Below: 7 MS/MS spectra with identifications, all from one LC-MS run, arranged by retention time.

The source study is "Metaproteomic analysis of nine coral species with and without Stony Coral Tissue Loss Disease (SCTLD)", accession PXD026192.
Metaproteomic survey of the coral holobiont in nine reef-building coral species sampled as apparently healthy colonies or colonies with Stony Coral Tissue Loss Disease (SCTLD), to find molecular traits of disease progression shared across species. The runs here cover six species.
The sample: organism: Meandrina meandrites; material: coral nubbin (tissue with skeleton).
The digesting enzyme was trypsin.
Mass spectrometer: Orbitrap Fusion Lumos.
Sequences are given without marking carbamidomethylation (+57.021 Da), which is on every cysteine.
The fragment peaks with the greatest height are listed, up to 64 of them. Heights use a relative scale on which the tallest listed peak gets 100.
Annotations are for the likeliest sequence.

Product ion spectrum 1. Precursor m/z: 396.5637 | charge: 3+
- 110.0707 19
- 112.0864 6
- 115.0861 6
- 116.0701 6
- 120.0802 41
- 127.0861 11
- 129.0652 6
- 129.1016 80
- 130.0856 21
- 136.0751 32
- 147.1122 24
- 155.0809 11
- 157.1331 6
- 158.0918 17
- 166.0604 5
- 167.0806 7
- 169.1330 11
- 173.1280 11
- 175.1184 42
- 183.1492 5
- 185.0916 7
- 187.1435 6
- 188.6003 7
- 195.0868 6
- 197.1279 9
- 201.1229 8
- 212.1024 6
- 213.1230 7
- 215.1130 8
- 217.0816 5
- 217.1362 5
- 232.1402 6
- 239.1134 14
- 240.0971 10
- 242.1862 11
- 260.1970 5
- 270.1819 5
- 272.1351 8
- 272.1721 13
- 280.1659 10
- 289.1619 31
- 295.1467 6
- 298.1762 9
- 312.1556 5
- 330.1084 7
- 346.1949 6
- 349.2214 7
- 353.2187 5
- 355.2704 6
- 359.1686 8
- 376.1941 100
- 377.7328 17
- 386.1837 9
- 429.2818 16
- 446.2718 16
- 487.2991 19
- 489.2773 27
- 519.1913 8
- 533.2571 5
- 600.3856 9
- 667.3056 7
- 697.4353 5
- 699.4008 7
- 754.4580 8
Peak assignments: 175.12 is y1 +R; 232.14 is y2 +G; 289.16 is y3 +G; 376.19 is y4 +S; 188.60 is y4^2+; 489.28 is y5 +L; 242.19 is b2 +LK; 355.27 is b3 +L; 699.40 is b6 +SEQ; 158.09 is y1-NH3; 215.11 is y2-NH3; 272.14 is y3-NH3; 359.17 is y4-NH3; 169.13 is b3-H2O^2+; 112.09 is Imm-R-NH3
Best candidate: LKLSEQLSGGR
Probability correct: 98%
Also possible: none
Share of listed intensity explained: 34%

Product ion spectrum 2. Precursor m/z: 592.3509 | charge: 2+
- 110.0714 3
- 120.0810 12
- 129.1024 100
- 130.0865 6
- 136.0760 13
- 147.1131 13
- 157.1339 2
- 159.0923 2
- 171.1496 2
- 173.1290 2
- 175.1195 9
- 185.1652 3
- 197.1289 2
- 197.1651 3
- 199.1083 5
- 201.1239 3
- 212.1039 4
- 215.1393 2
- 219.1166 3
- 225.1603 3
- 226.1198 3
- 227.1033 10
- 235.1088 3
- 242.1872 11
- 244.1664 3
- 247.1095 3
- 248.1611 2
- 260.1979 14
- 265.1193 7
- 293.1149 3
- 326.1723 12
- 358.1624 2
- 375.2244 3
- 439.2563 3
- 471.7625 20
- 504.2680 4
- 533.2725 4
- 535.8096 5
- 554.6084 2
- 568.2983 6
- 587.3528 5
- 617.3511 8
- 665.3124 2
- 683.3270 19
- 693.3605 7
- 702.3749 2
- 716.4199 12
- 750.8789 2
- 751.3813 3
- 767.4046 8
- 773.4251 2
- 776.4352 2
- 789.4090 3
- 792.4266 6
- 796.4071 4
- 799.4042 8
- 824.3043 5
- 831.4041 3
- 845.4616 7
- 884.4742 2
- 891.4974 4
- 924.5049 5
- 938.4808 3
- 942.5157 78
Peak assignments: 147.11 is y1 +K; 260.20 is y2 +L; 375.22 is y3 +D; 504.27 is y4 +E; 617.35 is y5 +L; 716.42 is y6 +V; 845.46 is y7 +E; 942.52 is y8 +P; 471.76 is y8^2+; 535.81 is y9^2+ +K; 242.19 is b2 +LK; 924.50 is b8; 129.10 is y1-H2O; 130.09 is y1-NH3; 225.16 is b2-NH3; 326.17 is PEV internal; 358.16 is LED internal; 439.26 is PEVL internal; 568.30 is PEVLE internal; 683.33 is PEVLED internal
Best candidate: LKPEVLEDLK
Probability correct: 99%
Also possible: none
Share of listed intensity explained: 64%

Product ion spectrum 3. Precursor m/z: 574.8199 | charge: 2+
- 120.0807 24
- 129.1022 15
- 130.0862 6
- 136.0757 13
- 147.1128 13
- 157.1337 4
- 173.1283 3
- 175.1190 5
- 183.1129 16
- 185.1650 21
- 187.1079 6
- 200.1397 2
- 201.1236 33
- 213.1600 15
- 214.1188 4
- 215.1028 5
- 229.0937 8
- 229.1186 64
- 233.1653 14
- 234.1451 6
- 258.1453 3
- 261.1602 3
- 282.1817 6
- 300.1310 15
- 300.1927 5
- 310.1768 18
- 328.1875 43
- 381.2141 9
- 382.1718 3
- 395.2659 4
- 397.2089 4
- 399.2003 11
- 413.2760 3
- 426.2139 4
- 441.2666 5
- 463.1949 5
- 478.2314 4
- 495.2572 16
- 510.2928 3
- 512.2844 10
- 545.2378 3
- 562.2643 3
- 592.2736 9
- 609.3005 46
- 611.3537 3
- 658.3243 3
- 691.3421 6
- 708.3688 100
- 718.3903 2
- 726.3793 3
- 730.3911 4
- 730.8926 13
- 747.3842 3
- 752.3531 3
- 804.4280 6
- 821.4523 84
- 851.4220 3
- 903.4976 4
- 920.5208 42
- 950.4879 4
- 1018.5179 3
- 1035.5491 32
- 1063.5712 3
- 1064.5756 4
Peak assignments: 147.11 is y1 +K; 310.18 is y2 +Y; 381.21 is y3 +A; 495.26 is y4 +N; 609.30 is y5 +N; 708.37 is y6 +V; 821.45 is y7 +L; 920.52 is y8 +V; 1035.55 is y9 +D; 229.12 is b2 +LD; 328.19 is b3 +V; 441.27 is b4 +L; 129.10 is y1-H2O; 130.09 is y1-NH3; 478.23 is y4-NH3; 592.27 is y5-NH3; 691.34 is y6-NH3; 804.43 is y7-NH3; 903.50 is y8-NH3; 1018.52 is y9-NH3; 201.12 is a2; 300.19 is a3; 413.28 is a4; 185.17 is VL-CO internal; 187.11 is DV-CO internal; 213.16 is VL internal; 214.12 is VN internal; 215.10 is DV internal; 229.09 is NN internal; 300.13 is NNA internal; 399.20 is VNNA internal; 463.19 is NNAY internal; 136.08 is Imm-Y
Best candidate: LDVLVNNAYK
Probability correct: 99%
Also possible: none
Share of listed intensity explained: 80%

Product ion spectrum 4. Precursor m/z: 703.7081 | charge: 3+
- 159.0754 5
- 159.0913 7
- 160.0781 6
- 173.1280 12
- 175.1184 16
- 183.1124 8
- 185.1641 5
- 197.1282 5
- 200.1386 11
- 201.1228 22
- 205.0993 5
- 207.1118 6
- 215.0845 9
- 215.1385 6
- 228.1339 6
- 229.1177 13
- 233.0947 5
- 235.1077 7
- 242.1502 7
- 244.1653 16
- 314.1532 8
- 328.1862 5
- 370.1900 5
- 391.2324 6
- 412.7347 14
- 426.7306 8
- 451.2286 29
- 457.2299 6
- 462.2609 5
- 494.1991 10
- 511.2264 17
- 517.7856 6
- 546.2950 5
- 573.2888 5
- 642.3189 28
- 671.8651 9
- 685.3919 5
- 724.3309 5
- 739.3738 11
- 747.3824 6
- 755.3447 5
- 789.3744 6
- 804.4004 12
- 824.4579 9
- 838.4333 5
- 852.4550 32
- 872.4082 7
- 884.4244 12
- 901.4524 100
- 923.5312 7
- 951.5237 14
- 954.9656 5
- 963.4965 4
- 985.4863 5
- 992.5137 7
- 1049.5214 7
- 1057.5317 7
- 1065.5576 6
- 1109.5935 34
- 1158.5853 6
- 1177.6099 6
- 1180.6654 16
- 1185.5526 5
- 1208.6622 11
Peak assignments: 391.23 is y3 +PFK; 747.38 is y6 +NQN; 804.40 is y7 +G; 901.45 is y8 +P; 451.23 is y8^2+; 1057.53 is y10 +GV; 1158.59 is y11 +T; 242.15 is b2 +IQ; 642.32 is b5 +RED; 739.37 is b6 +P; 370.19 is b6^2+; 852.46 is b7 +L; 426.73 is b7^2+; 951.52 is b8 +V; 1109.59 is b10 +TG; 1208.66 is b11 +V; 884.42 is y8-NH3; 517.79 is b9-H2O^2+; 546.30 is b10-H2O^2+; 824.46 is a7; 923.53 is a8; 1180.67 is a11; 159.08 is TG internal; 173.13 is VT-CO internal; 183.11 is VT-H2O internal; 197.13 is VP internal; 201.12 is VT internal; 511.23 is PGNQN internal
Best candidate: IQREDPLVTGVPGNQNPFK
Probability correct: 98%
Also possible: none
Share of listed intensity explained: 63%

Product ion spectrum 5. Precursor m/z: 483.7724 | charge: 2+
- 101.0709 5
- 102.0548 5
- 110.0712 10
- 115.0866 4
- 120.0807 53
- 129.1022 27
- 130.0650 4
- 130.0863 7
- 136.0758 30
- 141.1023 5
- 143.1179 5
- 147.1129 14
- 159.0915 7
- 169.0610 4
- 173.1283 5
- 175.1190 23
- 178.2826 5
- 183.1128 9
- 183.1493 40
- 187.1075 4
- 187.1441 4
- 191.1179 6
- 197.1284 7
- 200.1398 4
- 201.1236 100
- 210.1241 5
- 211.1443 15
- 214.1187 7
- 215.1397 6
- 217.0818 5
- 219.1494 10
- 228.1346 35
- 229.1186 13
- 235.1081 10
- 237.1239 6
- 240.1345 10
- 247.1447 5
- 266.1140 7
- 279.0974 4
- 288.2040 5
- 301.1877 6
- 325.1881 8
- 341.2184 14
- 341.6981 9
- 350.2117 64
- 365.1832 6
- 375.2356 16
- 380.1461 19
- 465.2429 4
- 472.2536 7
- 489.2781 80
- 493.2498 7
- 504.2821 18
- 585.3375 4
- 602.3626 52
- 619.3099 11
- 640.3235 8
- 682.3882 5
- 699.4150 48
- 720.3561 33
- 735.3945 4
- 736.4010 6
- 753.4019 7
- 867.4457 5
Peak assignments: 175.12 is y1 +R; 288.20 is y2 +L; 375.24 is y3 +S; 489.28 is y4 +N; 602.36 is y5 +L; 699.42 is y6 +P; 350.21 is y6^2+; 169.06 is b2 +[Gln->pyro-Glu]-QG; 365.18 is b4 +VP; 472.25 is y4-NH3; 585.34 is y5-NH3; 682.39 is y6-NH3; 341.70 is y6-NH3^2+; 240.13 is a3; 325.19 is PLN internal; 101.07 is Imm-Q
Best candidate: [Gln->pyro-Glu]-QGVPLNSLR
Probability correct: 99%
Also possible: none
Share of listed intensity explained: 36%

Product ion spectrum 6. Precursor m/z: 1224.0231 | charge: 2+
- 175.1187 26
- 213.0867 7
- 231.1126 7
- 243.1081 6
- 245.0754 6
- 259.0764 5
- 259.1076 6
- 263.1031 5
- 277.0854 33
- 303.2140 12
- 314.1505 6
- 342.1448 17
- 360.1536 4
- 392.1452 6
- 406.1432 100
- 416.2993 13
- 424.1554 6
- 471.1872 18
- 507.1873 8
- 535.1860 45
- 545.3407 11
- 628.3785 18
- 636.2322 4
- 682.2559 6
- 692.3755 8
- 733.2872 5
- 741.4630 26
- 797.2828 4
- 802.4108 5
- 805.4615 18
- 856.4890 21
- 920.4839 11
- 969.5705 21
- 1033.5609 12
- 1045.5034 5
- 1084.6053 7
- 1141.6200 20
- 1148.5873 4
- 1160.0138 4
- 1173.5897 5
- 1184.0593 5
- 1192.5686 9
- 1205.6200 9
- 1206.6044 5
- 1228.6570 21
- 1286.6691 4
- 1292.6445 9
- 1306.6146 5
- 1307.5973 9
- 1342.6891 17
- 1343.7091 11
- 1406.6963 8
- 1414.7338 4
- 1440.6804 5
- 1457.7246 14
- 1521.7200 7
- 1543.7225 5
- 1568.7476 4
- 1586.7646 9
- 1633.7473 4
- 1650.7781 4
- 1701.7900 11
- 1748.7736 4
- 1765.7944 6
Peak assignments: 175.12 is y1 +R; 303.21 is y2 +K; 416.30 is y3 +L; 545.34 is y4 +E; 692.38 is y5 +M[Oxidation]; 805.46 is y6 +I; 920.48 is y7 +D; 1033.56 is y8 +I; 1148.59 is y9 +D; 1205.62 is y10 +G; 1292.64 is y11 +S; 1406.70 is y12 +N; 1521.72 is y13 +D; 1650.78 is y14 +E; 1765.79 is y15 +D; 259.11 is b2 +[Gln->pyro-Glu]-QF; 406.14 is b3 +M[Oxidation]; 535.19 is b4 +E; 682.26 is b5 +F; 797.28 is b6 +D; 628.38 is y5-CH4SO; 741.46 is y6-CH4SO; 856.49 is y7-CH4SO; 969.57 is y8-CH4SO; 1084.61 is y9-CH4SO; 1141.62 is y10-CH4SO; 1228.66 is y11-CH4SO; 1342.69 is y12-CH4SO; 1457.72 is y13-CH4SO; 1586.76 is y14-CH4SO; 1633.75 is y14-NH3; 1701.79 is y15-CH4SO; 1748.77 is y15-NH3; 342.14 is b3-CH4SO; 471.19 is b4-CH4SO; 733.29 is b6-CH4SO; 231.11 is a2; 507.19 is a4; 245.08 is DE internal; 259.08 is M[Oxidation]E-H2O internal; 263.10 is FD internal; 277.09 is M[Oxidation]E internal; 392.15 is EFD internal; 424.16 is FM[Oxidation]E internal
Best candidate: [Gln->pyro-Glu]-QFM[Oxidation]EFDEDNSGDIDIM[Oxidation]ELKR
Probability correct: 99%
Also possible: none
Share of listed intensity explained: 85%

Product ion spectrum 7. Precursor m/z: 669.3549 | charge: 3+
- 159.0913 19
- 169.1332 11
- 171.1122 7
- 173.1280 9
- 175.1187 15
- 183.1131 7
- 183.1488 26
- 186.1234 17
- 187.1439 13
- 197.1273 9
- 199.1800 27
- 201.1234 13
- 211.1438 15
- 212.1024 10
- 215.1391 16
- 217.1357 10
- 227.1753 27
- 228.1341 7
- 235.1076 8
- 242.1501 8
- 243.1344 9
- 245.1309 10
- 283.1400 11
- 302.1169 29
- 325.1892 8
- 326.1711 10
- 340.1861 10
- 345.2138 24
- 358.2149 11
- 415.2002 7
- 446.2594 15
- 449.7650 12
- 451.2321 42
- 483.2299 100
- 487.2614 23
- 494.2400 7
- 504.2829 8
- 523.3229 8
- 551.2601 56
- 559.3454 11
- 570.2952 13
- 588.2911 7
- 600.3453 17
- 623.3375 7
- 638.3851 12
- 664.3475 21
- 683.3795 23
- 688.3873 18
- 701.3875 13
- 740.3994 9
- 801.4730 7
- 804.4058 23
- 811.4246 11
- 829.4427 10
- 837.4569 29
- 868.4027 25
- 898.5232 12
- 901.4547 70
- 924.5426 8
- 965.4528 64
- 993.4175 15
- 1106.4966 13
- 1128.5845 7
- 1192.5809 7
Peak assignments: 175.12 is y1 +R; 212.10 is y3^2+ +M[Oxidation]T; 551.26 is y5 +AG; 664.35 is y6 +I; 868.40 is y8 +GM[Oxidation]; 965.45 is y9 +P; 483.23 is y9^2+; 1192.58 is y12 +AGV; 227.18 is b2 +II; 358.21 is b3 +M; 600.35 is b5 +LE; 701.39 is b6 +T; 487.26 is y5-CH4SO; 804.41 is y8-CH4SO; 901.45 is y9-CH4SO; 451.23 is y9-CH4SO^2+; 1128.58 is y12-CH4SO; 683.38 is b6-H2O; 199.18 is a2; 228.13 is AGV internal; 242.15 is IAG internal; 302.12 is PGM[Oxidation] internal; 325.19 is AGVP internal; 415.20 is PGM[Oxidation]I internal
Best candidate: IIMLETIAGVPGM[Oxidation]IAGM[Oxidation]TR
Probability correct: 98%
Also possible: none
Share of listed intensity explained: 57%